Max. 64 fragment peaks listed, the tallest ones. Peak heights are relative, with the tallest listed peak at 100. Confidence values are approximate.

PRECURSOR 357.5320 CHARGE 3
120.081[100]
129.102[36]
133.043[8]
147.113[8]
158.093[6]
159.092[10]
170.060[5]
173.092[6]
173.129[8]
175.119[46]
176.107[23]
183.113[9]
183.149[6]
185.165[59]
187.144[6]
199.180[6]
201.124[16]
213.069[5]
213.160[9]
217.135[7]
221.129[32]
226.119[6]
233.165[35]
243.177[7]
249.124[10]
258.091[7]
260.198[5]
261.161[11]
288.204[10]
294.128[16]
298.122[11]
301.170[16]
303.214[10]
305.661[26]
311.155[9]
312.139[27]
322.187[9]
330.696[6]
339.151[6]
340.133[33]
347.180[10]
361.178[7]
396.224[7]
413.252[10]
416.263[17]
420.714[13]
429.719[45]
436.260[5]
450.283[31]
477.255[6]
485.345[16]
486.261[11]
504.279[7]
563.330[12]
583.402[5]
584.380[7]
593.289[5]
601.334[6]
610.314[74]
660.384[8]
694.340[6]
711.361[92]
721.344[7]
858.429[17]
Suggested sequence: VLFTC[Carbamidomethyl]FKR
Estimated probability: 99%
Error: -0.1 ppm; Cleavages seen: 7 of 7; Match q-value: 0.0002; Observed mass: 1069.574 Da
Peak identities: immonium F at 120.081, immonium C(cam) at 133.043, y1-NH3 at 158.093, y1 at 175.119, a2 at 185.165, b2 at 213.160, y3-NH3^2+ at 217.135, internal-FT-CO at 221.129, internal-LF-CO at 233.165, internal-FT at 249.124, internal-LF at 261.161, y2 at 303.214, y4^2+ at 305.661, y5-H2O^2+ at 347.180, y6-H2O^2+ at 420.714, y6^2+ at 429.719, y3 at 450.283, y7-H2O^2+ at 477.255, y7^2+ at 486.261, y4-NH3 at 593.289, y4 at 610.314, y5-NH3 at 694.340, y5 at 711.361, y6 at 858.429

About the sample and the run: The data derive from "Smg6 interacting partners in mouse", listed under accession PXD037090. Sample organism: Mus musculus. Recorded for this sample: material: chromatoid body from testis; genotype: control (Smg6 floxed, Ngn3-Cre negative); extract: DDX4 immunoprecipitation (chromatoid body isolation). The protease here was trypsin. Data were collected with HCD fragmentation on LTQ Orbitrap Elite.